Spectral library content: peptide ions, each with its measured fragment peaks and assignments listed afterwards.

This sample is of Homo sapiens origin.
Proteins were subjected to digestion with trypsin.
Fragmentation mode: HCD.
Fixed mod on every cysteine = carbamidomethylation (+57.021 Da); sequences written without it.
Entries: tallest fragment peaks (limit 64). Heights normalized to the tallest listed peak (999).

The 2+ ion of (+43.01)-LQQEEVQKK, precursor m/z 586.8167
110.07	65	?
120.08	72	?
129.10	562	a1+
130.09	118	y1-NH3+
131.12	149	?
147.11	241	y1+
157.10	173	b1+
174.12	36	?
175.12	37	?
186.12	74	?
204.13	214	?
214.12	64	?
228.13	696	?
239.15	33	?
240.10	82	?
240.13	95	?
241.08	37	?
242.15	218	?
257.13	69	?
257.16	67	a2+
257.20	33	y2-H2O+
259.09	34	?
261.16	989	?
271.14	34	?
274.01	32	?
275.21	137	y2+
284.01	39	?
285.16	131	b2+
299.13	30	?
302.08	63	?
327.20	108	?
328.16	70	?
342.22	30	?
360.22	999	?
384.22	93	?
385.26	38	y3-H2O+
386.24	62	y3-NH3+
396.23	61	?
403.27	79	y3+
413.26	33	?
424.22	40	?
441.25	30	?
457.24	113	?
459.26	66	?
474.27	311	?
485.24	103	?
499.77	31	y8-H2O++
500.27	82	?
502.34	103	y4+
523.30	309	?
565.32	68	?
569.35	105	?
570.34	117	?
631.38	168	y5+
742.42	39	?
743.41	70	?
760.42	247	y6+
870.47	84	y7-H2O+
871.46	292	y7-NH3+
888.48	432	y7+
890.50	37	?
947.41	32	?
999.51	128	y8-NH3+
1016.54	31	y8+
Probability: 0.99

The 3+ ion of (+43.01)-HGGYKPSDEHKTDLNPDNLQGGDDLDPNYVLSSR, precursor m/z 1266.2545
129.10	72	?
153.08	45	a1+
175.12	47	y1+
181.07	58	b1+
195.09	55	?
278.09	68	?
295.11	42	b3+
327.13	61	NPD internal
349.18	81	y3+
375.16	28	PNY internal
387.18	35	?
413.16	138	?
415.17	75	?
430.18	28	a4+
440.21	45	DLNP internal
441.15	150	?
458.18	72	b4+
462.27	123	y4+
543.27	142	?
561.33	71	y5+
569.24	102	b5-NH3+
586.27	40	b5+
694.31	47	PSDEHK internal
726.83	36	?
796.36	32	b14-NH3++
840.39	91	?
842.38	65	?
853.38	58	b15-NH3++
868.35	31	b8-NH3+
935.49	999	y8+
946.43	61	?
971.42	28	?
1003.45	41	?
1016.44	36	b18-NH3++
1037.98	48	y19++
1050.52	73	y9+
1059.99	29	?
1073.48	30	?
1124.02	31	?
1137.51	78	?
1159.54	42	?
1163.60	78	y10+
1202.54	223	b22++
1246.58	87	?
1249.54	32	?
1251.92	37	?
1252.25	117	?
1260.91	61	?
1278.63	80	y11+
1394.66	34	?
1401.61	31	?
1410.63	102	?
1423.11	47	b26-NH3++
1450.67	50	y13+
1507.70	209	y14+
1597.71	30	?
1598.24	34	?
1606.23	44	y29++
1606.74	97	y29++ isotope
1618.73	46	?
1635.76	76	y15+
1680.76	31	?
1705.75	49	b15-NH3+
1862.88	36	y17+
Probability: 0.99

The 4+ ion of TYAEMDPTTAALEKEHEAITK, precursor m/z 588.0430
129.10	101	y1-H2O+
130.09	43	y1-NH3+
133.09	32	?
136.08	166	Y immonium
155.08	34	TA-H2O internal
157.13	515	AL-CO internal
173.09	233	TA internal
175.12	35	?
185.09	39	?
185.13	551	AL internal
192.10	30	?
193.10	32	?
201.07	31	?
201.09	287	AE internal
207.11	39	?
230.15	32	y2-H2O+
237.12	999	a2+
237.15	50	?
247.08	34	MD internal
248.16	138	y2+
256.17	131	AAL internal
265.12	244	b2+
288.21	93	?
336.16	31	b3+
347.23	33	?
432.28	45	y4+
447.16	115	AEMD internal
457.74	51	?
459.76	36	?
462.26	129	?
486.27	44	?
495.27	44	?
535.29	37	?
542.79	39	y9++
546.97	103	y15+++
547.30	121	y15+++ isotope
573.30	30	?
590.32	136	y10-H2O++
599.84	37	?
634.85	115	y11++
670.38	180	y12++
703.40	250	?
711.90	38	y13-H2O++
720.90	170	y13++
762.91	37	y14-NH3++
771.42	142	y14++
776.41	39	?
777.41	45	?
801.93	45	?
814.45	39	?
819.94	268	y15++
820.45	297	y15++ isotope
827.43	51	y7+
831.46	98	?
877.46	125	y16++
918.50	414	?
942.98	190	y17++
944.46	32	?
971.53	102	?
989.54	513	?
1048.95	32	?
1084.58	35	y9+
1510.87	32	?
1655.48	36	?
Probability: 0.99